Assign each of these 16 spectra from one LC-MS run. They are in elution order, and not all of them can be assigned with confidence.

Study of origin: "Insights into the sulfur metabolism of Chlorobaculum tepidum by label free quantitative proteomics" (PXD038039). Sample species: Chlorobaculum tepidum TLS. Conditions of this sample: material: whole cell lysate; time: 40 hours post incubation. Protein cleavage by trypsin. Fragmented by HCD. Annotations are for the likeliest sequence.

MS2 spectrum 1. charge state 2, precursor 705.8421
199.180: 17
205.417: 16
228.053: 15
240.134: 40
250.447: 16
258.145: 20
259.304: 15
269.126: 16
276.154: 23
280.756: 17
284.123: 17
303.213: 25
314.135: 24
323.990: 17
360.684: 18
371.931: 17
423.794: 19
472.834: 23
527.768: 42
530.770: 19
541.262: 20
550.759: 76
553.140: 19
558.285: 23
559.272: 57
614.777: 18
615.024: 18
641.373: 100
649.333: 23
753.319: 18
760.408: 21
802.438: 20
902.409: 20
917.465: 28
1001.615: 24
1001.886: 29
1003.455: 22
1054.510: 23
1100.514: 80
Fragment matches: {"b3": 240.134, "y2-H2O": 258.145, "y2": 276.154, "internal EPG": 284.123, "internal PTD": 314.135, "y5-H2O": 541.262, "y10 2+": 550.759, "y5": 559.272, "y8": 902.409, "y9": 1003.455, "y10": 1100.514}
Rank 1: AAPAPTDVEPGEQ(+0.98)K
Confidence in the match: 85%
Modified residues: deamidation on Q13 | Monoisotopic mass: 1409.6674 Da | Order not fixed by the main ion series: A1-P3, D7-E9, P10-E12, Q13-K14

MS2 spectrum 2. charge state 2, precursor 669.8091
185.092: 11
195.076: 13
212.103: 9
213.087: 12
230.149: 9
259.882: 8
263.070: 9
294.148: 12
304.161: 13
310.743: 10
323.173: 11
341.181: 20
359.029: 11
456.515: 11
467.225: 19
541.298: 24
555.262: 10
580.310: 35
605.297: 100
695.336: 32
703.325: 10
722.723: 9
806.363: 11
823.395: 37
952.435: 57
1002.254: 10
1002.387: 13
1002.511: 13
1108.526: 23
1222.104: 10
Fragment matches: {"b2-H2O": 213.087, "y2": 304.161, "y3": 467.225, "y4": 580.310, "y10 2+": 605.297, "y5": 695.336, "y6-NH3": 806.363, "y6": 823.395, "y7": 952.435, "y9": 1108.526}
Rank 1: ETGVEQN(+0.98)LYER
Confidence in the match: 99%
Modified residues: deamidation on N7 | Monoisotopic mass: 1337.6099 Da | Order not fixed by the main ion series: G3-V4, E10-R11

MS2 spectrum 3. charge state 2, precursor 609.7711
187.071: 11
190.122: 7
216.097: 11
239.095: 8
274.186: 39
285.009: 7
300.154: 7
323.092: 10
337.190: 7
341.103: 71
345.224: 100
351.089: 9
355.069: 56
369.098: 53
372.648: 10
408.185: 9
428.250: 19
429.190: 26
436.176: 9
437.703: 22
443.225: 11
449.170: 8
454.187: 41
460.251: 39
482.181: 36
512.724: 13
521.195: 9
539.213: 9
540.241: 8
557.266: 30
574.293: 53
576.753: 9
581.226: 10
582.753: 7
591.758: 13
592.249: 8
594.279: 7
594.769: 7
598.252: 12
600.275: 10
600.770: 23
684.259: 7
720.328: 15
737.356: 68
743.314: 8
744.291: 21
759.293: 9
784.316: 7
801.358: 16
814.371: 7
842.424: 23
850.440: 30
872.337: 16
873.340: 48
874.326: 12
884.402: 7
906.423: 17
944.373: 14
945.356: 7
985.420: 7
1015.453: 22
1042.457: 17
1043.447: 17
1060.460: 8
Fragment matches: {"internal DA": 187.071, "b3": 216.097, "y2": 274.186, "a4": 341.103, "y3": 345.224, "b4-H2O": 351.089, "b4": 369.098, "y4-NH3": 443.225, "a5": 454.187, "y4": 460.251, "b5": 482.181, "y5-NH3": 557.266, "y5": 574.293, "y6-NH3": 720.328, "y6": 737.356, "b7": 759.293, "y7": 850.440, "b9": 945.356, "y8-H2O": 985.420, "y9-H2O": 1042.457, "y9": 1060.460}
Rank 1: SAGELYNDAVR and an aluminium ion in place of three protons (+23.958 Da), position not fixed by the fragments
Confidence in the match: 90%

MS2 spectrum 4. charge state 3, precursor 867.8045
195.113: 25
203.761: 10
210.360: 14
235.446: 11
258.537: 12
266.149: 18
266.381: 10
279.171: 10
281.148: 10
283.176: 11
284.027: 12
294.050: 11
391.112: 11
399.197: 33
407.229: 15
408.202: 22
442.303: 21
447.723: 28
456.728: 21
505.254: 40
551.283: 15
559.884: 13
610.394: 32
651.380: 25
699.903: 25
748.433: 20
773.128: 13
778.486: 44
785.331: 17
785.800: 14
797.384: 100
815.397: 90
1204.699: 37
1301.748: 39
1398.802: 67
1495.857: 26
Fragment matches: {"b2": 195.113, "b3": 266.149, "y4": 442.303, "b6": 551.283, "y6": 610.394, "y13 2+": 651.380, "y14 2+": 699.903, "y15 2+": 748.433, "y8": 778.486, "b8-H2O": 797.384, "b8": 815.397, "y12": 1204.699, "y13": 1301.748, "y14": 1398.802, "y15": 1495.857}
Rank 1: PPAPSTYTPPPPPPPVETPAPAPVVK
Confidence in the match: 90%
Modified residues: none | Monoisotopic mass: 2600.3890 Da | Order not fixed by the main ion series: P4-T6, Y7-T8, P15-T18, P19-A20, P21-A22, P23-K26

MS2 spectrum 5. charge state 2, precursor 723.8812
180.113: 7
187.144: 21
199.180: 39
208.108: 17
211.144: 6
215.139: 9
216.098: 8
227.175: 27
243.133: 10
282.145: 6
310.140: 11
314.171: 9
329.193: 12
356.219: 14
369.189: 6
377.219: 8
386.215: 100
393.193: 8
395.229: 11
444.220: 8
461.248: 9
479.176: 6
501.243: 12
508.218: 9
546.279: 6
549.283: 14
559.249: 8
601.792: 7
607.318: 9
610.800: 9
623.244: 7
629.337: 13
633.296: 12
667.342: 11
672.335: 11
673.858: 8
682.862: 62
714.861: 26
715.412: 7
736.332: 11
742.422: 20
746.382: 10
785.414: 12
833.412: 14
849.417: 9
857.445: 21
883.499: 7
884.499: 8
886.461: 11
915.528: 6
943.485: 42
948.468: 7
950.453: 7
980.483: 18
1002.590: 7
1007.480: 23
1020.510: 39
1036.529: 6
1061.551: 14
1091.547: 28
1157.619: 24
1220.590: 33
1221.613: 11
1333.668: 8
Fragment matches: {"a2": 199.180, "internal LE-CO": 215.139, "b2": 227.175, "internal LE": 243.133, "internal LEA": 314.171, "b3": 356.219, "y3-NH3": 369.189, "y3": 386.215, "internal EAYD": 479.176, "y4": 501.243, "y9 2+": 546.279, "y10-H2O 2+": 601.792, "y10 2+": 610.800, "y5": 629.337, "y11 2+": 667.342, "y6": 742.422, "y7": 857.445, "y8": 1020.510, "b9": 1061.551, "y9": 1091.547, "y10": 1220.590, "y11": 1333.668}
Rank 1: ILEAYDLKDPNR
Confidence in the match: 99%
Modified residues: none | Monoisotopic mass: 1445.7514 Da | Order not fixed by the main ion series: P10-R12

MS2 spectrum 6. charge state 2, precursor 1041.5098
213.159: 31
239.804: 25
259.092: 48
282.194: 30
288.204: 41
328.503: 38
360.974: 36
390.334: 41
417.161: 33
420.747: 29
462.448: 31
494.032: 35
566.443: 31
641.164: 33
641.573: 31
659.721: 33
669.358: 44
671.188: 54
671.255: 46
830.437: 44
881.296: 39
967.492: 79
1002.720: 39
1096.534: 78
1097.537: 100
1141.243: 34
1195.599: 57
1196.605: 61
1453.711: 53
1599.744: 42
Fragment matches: {"y2": 288.204, "internal SAEE": 417.161, "y7": 830.437, "y8": 967.492, "y9": 1096.534, "y9 isotope": 1097.537, "y10": 1195.599, "y10 isotope": 1196.605}
Rank 1: VSAEELEQVEHEVNAEIR at M+1
Confidence in the match: 90%
Modified residues: none | Monoisotopic mass: 2080.0073 Da | Order not fixed by the main ion series: V1-Q8, E12-E16, I17-R18

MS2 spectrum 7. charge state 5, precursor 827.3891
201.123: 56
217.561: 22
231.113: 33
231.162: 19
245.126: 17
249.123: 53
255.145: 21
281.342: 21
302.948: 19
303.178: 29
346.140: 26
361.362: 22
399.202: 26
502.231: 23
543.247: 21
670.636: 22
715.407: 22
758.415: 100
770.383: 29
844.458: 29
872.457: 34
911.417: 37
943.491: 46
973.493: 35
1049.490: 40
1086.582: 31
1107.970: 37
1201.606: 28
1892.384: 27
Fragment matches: {"a2": 249.123, "b3-H2O": 346.140, "y6": 758.415, "y20 3+": 770.383, "y7": 872.457, "y8": 943.491}
Rank 1: EFSVSSNM(+15.99)WRPEELDIVYLGHQESDSHANPTEQKR at M+1
Confidence in the match: 45%
Other candidates: EFSVSSNM(+15.99)WRPEELDIVYLGHQ(+0.98)ESDSHANPTEQKR (10%)

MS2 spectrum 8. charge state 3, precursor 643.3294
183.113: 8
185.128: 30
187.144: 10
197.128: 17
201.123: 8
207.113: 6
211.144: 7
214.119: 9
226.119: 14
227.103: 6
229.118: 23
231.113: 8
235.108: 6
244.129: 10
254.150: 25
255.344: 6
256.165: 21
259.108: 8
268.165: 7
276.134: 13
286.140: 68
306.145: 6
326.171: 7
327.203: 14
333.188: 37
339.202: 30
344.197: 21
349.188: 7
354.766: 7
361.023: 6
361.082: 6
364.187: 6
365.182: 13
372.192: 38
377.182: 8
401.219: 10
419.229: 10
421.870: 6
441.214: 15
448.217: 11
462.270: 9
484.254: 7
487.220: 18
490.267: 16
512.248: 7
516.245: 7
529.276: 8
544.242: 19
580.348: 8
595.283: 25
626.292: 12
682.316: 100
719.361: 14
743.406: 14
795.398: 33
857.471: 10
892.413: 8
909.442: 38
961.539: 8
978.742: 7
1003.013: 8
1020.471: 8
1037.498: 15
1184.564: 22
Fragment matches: {"internal LS-H2O": 183.113, "b2": 185.128, "internal LS": 201.123, "internal AY-CO": 207.113, "internal AAA": 214.119, "internal AY": 235.108, "internal PGV": 254.150, "b3": 256.165, "internal FQ": 276.134, "internal AAY": 306.145, "b4": 327.203, "y3": 333.188, "internal AAAY": 377.182, "internal PGVF": 401.219, "y4": 448.217, "a5": 462.270, "b5": 490.267, "internal PGVFQ": 529.276, "y5": 595.283, "y6": 682.316, "y13 2+": 719.361, "b8": 743.406, "y7": 795.398, "y8-NH3": 892.413, "y8": 909.442, "y9-NH3": 1020.471, "y9": 1037.498, "y10": 1184.564}
Rank 1: LAAAYPGVFQNLSFDSAR at M+1
Confidence in the match: 99%
Modified residues: none | Monoisotopic mass: 1925.9636 Da | Order not fixed by the main ion series: L1-A2, P6-V8, S16-R18

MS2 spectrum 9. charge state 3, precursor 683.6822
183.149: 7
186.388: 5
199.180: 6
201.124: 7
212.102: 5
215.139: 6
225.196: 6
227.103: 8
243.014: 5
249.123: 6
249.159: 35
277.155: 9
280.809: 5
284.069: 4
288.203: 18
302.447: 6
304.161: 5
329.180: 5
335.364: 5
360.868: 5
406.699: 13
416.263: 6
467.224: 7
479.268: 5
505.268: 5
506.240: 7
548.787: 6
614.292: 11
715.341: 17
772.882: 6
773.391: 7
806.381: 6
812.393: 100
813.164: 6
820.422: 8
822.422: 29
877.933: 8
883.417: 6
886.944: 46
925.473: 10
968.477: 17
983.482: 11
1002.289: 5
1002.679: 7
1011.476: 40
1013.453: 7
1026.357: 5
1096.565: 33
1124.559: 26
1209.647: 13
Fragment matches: {"internal TF": 249.123, "a2": 249.159, "b2": 277.155, "y2": 304.161, "y6 2+": 406.699, "y3": 467.224, "b4": 505.268, "y4": 614.292, "y5": 715.341, "y12 2+": 772.882, "y12 2+ isotope": 773.391, "y6": 812.393, "y13 2+": 822.422, "y14-H2O 2+": 877.933, "b7": 883.417, "y14 2+": 886.944, "y7": 925.473, "y15 2+": 968.477, "a8": 983.482, "b8": 1011.476, "a9": 1096.565, "b9": 1124.559}
Rank 1: LYEVLENQIIPTFYER + a sodium ion in place of a proton (+21.982 Da) (site open)
Confidence in the match: 90%

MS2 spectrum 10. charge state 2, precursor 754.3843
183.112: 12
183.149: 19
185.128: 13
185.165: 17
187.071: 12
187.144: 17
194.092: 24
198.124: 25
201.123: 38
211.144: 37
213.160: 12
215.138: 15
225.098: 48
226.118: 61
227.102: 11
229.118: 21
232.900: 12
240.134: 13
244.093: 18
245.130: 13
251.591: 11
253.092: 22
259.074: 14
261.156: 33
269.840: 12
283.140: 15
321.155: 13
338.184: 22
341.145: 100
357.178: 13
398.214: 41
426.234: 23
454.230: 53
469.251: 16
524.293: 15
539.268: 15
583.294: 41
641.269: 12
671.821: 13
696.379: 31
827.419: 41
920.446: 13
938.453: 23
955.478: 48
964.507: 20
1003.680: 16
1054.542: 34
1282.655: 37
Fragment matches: {"internal LV-CO": 185.165, "a2": 198.124, "internal DL-CO": 201.123, "internal LV": 213.160, "b2": 226.118, "internal DL": 229.118, "internal QD": 244.093, "internal MI": 245.130, "y3": 261.156, "b3": 341.145, "internal QDL": 357.178, "y4": 398.214, "a4": 426.234, "b4": 454.230, "y5": 469.251, "y6": 583.294, "y7": 696.379, "y8": 827.419, "y9-NH3": 938.453, "y9": 955.478, "y10": 1054.542, "y12": 1282.655}
Rank 1: PQDLVQMINAHGGK
Confidence in the match: 99%
Modified residues: none | Monoisotopic mass: 1506.7613 Da | Order not fixed by the main ion series: P1-Q2, G12-K14

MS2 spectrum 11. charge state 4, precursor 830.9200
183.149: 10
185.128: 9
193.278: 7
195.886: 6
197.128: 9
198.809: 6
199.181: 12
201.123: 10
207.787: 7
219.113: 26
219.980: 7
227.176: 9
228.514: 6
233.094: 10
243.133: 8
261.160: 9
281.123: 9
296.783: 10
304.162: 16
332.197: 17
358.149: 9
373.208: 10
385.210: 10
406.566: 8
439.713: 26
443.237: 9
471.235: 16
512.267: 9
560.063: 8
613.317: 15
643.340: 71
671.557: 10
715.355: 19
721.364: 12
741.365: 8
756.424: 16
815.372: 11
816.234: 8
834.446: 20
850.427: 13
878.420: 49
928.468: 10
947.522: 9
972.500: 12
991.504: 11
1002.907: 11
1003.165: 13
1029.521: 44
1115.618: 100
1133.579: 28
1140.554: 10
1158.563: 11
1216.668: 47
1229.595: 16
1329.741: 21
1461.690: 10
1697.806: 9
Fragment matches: {"internal IA": 185.128, "internal PV": 197.128, "internal TM": 233.094, "internal EI": 243.133, "y2": 304.162, "b3": 358.149, "internal PVST": 385.210, "b7 2+": 439.713, "y7 2+": 443.237, "b4": 471.235, "internal PVSTID": 613.317, "y5": 643.340, "b6": 715.355, "y6": 756.424, "a7": 850.427, "b7": 878.420, "y8": 972.500, "b8": 991.504, "y9": 1029.521, "b10": 1133.579, "y10-H2O": 1140.554, "y10": 1158.563, "y11": 1229.595, "y13": 1461.690}
Rank 1: YHGLPFYIAAPVSTIDITMAEGSEIPIEER at M+1
Confidence in the match: 99%
Modified residues: none | Monoisotopic mass: 3318.6482 Da | Order not fixed by the main ion series: Y1-G3, P5-F6, P11-I17, T18-M19, P26-E28, E29-R30

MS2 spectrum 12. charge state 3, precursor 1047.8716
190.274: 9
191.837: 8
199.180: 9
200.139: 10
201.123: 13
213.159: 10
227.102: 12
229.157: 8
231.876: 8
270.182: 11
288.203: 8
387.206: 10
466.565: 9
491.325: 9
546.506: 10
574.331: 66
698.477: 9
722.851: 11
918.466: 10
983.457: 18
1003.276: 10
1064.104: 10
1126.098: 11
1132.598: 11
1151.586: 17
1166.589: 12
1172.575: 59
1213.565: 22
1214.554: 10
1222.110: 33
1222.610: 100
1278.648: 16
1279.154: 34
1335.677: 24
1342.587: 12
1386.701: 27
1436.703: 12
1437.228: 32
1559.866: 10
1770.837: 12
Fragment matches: {"b3": 270.182, "y2": 288.203, "y5": 574.331, "y8": 983.457, "y21 2+": 1172.575, "y10": 1213.565, "y22 2+": 1222.110, "y23 2+": 1278.648, "y23 2+ isotope": 1279.154, "y24 2+": 1335.677, "y26 2+": 1436.703}
Rank 1: VAVTTNIVPATVLVASQLETEMYDGQTLR with a sodium ion in place of a proton (+21.982 Da) (unlocalised)
Confidence in the match: 40%

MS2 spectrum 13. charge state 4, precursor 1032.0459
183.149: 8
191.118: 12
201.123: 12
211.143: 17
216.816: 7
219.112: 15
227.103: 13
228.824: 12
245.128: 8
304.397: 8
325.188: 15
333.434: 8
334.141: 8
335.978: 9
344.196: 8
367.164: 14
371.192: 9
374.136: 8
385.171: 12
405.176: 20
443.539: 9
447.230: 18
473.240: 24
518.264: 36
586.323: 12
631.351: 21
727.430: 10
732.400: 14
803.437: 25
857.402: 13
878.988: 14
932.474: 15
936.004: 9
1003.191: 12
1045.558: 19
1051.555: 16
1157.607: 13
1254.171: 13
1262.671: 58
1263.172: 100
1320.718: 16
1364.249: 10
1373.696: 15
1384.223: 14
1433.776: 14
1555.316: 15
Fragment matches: {"internal LP-CO": 183.149, "a2": 191.118, "internal VT": 201.123, "internal LP": 211.143, "b2": 219.112, "internal PE": 227.103, "internal PF": 245.128, "internal PLN": 325.188, "internal FAD": 334.141, "internal PFV": 344.196, "internal PEGT": 385.171, "b4": 405.176, "y4": 447.230, "internal PFVE": 473.240, "b5": 518.264, "internal PFVEL": 586.323, "b6": 631.351, "y7": 732.400, "y8": 803.437, "y9": 932.474, "y18 2+": 936.004, "y10": 1045.558, "y22 2+": 1157.607, "y24-NH3 2+": 1254.171, "y24 2+": 1262.671, "b23 2+": 1263.172, "y14": 1373.696, "y29 2+": 1555.316}
Rank 1: AFADILPEGTPFVELPLNVTEDRLIGGVDLEATLASGQR at M+1
Confidence in the match: 90%
Modified residues: none | Monoisotopic mass: 4123.1477 Da | Order not fixed by the main ion series: A1-F2, A3-D4, P7-T10, P11-L15, P16-L17, N18-E21, D22-R23, G26-D29, T33-A35, S36-R39

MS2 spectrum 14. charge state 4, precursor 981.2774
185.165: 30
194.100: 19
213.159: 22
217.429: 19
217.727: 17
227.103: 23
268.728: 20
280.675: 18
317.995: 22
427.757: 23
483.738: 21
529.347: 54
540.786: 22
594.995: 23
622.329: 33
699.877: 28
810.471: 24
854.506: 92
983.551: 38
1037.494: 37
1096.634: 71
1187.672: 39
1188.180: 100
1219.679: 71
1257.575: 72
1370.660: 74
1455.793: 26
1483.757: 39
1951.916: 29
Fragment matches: {"a2": 185.165, "b2": 213.159, "internal PE": 227.103, "y8 2+": 427.757, "y5": 529.347, "y8": 854.506, "y9": 983.551, "b9": 1037.494, "y10": 1096.634, "y22-CH4SO 2+": 1187.672, "y22-CH4SO 2+ isotope": 1188.180, "y22 2+": 1219.679, "b11": 1257.575, "b12": 1370.660, "b13": 1483.757}
Rank 1: LVTQDDLHDYGLIPEFIGRLPVM(+15.99)SVLEPLDAVALR at M+1
Confidence in the match: 90%
Modified residues: oxidation on M23 | Monoisotopic mass: 3920.0758 Da | Order not fixed by the main ion series: L1-V2, T3-D9, Y10-G11, P14-V25, P28-D30, A31-R35

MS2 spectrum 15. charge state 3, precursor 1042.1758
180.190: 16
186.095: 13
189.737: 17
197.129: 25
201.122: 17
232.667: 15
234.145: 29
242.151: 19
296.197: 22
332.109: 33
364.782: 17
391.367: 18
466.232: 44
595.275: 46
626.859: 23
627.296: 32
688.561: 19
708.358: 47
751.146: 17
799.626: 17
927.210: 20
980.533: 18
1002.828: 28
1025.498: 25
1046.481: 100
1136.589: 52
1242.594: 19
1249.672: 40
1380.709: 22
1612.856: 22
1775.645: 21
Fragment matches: {"internal PV": 197.129, "internal LS": 201.122, "y2": 234.145, "internal PVV": 296.197, "internal SED": 332.109, "y4": 466.232, "y5": 595.275, "internal PVVSED": 627.296, "y6": 708.358, "b11": 1046.481, "y10": 1136.589, "b13": 1242.594, "y11": 1249.672, "y12": 1380.709}
Rank 1: VGDVM(+15.99)ATGDALPVVSEDAMLSDLILEMTSK at M+1
Confidence in the match: 90%
Modified residues: oxidation on M5 | Monoisotopic mass: 3122.5073 Da | Order not fixed by the main ion series: V1-L11, P12-V13, V14-A18, S21-I24, M27-T28, S29-K30

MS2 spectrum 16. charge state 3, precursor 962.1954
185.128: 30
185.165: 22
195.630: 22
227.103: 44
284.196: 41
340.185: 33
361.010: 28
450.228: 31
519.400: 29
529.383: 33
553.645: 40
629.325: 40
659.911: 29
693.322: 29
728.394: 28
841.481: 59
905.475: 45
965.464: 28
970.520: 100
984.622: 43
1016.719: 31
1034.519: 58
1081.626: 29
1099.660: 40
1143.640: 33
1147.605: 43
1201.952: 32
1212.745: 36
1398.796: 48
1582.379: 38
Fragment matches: {"b2": 185.128, "b3": 284.196, "internal PEL": 340.185, "y5-CH4SO": 629.325, "y5": 693.322, "y6-CH4SO": 728.394, "y7-CH4SO": 841.481, "y7": 905.475, "y8-CH4SO": 970.520, "b9": 984.622, "y8": 1034.519, "b10": 1099.660, "y9": 1147.605, "b11": 1212.745, "b13": 1398.796}
Rank 1: ALVVFLNKVDIADPELLELVEM(+15.99)ELR
Confidence in the match: 90%
Modified residues: oxidation on M22 | Monoisotopic mass: 2883.5667 Da | Order not fixed by the main ion series: A1-L2, V4-V9, A12-D13, P14-L16, L19-V20, E21-R25